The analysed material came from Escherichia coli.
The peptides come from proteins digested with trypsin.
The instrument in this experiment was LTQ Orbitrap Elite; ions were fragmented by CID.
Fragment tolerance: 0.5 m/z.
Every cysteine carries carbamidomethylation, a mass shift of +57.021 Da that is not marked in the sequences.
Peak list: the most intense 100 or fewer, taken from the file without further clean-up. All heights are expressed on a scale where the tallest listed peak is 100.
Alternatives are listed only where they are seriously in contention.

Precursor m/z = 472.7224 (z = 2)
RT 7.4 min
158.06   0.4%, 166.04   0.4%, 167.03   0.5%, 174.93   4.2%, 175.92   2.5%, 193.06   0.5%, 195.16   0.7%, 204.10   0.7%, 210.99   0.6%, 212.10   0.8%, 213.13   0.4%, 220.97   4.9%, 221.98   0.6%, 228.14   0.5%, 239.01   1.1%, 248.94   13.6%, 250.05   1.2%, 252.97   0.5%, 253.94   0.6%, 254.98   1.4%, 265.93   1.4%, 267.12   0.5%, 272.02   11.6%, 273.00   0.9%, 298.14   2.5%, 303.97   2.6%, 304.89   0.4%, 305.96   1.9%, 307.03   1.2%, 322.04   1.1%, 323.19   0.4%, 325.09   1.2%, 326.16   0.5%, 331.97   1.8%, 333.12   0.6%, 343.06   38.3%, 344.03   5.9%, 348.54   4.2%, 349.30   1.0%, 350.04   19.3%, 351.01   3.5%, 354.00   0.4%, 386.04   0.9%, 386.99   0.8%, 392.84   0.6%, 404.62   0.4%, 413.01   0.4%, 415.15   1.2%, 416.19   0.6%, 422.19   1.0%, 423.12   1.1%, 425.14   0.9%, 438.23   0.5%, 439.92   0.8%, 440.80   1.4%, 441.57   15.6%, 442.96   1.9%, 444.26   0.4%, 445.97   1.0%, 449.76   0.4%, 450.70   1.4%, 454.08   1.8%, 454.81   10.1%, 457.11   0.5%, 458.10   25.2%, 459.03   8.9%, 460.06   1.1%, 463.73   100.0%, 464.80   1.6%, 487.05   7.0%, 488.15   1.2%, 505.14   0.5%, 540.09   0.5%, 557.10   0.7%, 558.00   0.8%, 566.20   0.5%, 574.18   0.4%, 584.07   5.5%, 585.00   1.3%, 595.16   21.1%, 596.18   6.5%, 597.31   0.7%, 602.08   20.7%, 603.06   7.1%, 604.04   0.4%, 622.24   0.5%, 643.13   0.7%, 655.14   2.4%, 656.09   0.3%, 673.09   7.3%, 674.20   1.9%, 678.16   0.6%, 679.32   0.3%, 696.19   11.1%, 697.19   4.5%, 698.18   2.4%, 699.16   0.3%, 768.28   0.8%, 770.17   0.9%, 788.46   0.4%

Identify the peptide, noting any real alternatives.
[-17.0265]-QHTHDAPR
Confidence in the match: secure

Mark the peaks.
| m/z | ion |
|---|---|
| 174.93 | y1 |
| 272.02 | y2 |
| 343.06 | y3 |
| 458.10 | y4 |
| 595.16 | y5 |
| 298.14 | y5^2+ |
| 696.19 | y6 |
| 348.54 | y6^2+ |
| 248.94 | b2 |
| 350.04 | b3 |
| 487.05 | b4 |
| 602.08 | b5 |
| 673.09 | b6 |
| 584.07 | b5-H2O |
| 655.14 | b6-H2O |
| 220.97 | a2 |
| 463.73 | precursor-H2O^2+ |
| 351.01 | b3 isotope |
| 459.03 | y4 isotope |
| 488.15 | b4 isotope |
| 585.00 | b5-H2O isotope |
| 596.18 | y5 isotope |
| 603.06 | b5 isotope |
| 674.20 | b6 isotope |
| 697.19 | y6 isotope |

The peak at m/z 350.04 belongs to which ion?
At m/z 350.04: b3, corresponding to the first 3 residues (QHT), charge 1+.

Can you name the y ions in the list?
y1, y2, y3, y4, y5 and y6.

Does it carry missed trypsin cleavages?
Missed sites: 0.